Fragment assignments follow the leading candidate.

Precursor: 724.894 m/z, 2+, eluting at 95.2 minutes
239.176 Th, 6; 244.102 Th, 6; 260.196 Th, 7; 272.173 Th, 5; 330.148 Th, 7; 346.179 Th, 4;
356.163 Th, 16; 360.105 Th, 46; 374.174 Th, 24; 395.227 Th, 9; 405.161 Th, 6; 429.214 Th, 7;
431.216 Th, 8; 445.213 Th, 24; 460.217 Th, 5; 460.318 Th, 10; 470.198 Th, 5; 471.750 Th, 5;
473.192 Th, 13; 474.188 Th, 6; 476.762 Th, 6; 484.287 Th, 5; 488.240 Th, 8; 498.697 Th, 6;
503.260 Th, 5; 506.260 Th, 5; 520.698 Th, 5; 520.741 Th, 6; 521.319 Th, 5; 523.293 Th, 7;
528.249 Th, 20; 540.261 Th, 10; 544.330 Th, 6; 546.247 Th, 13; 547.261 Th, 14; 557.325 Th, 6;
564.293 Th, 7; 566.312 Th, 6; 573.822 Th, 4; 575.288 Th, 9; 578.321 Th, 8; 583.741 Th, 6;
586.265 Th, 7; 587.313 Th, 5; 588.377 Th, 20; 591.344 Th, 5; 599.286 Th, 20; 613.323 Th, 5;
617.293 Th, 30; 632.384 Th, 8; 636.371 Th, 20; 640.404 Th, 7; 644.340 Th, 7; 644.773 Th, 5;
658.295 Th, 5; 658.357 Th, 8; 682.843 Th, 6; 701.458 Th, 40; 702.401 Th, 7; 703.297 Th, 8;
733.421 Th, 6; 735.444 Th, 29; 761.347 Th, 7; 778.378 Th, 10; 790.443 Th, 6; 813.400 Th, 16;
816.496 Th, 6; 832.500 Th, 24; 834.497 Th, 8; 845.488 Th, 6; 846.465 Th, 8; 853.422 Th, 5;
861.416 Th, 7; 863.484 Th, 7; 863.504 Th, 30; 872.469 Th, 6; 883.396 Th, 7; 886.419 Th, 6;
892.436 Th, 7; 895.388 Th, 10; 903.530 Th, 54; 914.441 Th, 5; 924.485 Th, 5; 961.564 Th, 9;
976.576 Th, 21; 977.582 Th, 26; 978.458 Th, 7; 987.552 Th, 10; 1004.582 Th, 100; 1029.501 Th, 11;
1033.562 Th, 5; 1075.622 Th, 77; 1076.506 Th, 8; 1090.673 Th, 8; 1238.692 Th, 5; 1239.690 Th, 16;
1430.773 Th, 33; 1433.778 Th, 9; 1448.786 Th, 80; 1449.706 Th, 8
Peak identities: b3 360.105; y3 395.227; b4 473.192; y4-NH3 506.260; y4 523.293; b5 586.265; y5 636.371; y11-H2O++ 658.357; y6 735.444; b7 813.400; y7-H2O 845.488; y7-NH3 846.465; y7 863.504; y8 976.576; y8 isotope 977.582
Proposed sequence: DEDILQVLQFTK [secure, 99%]
Modified residues: none
Formula: C65H105N15O22
Calculated monoisotopic mass: 1447.7559 Da
Share of listed intensity explained: 19%
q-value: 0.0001
Protein's organism: Homo sapiens
Neutral mass: 1447.773 Da
Stretches of unproven order: D1-D3, F10-K12

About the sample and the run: Sample source (organism): Homo sapiens. Recorded for this sample: material: cerebral cortex; clinical group: Alzheimer disease; extract: sarkosyl-insoluble fraction. The protease here was trypsin. Source instrument: timsTOF Pro.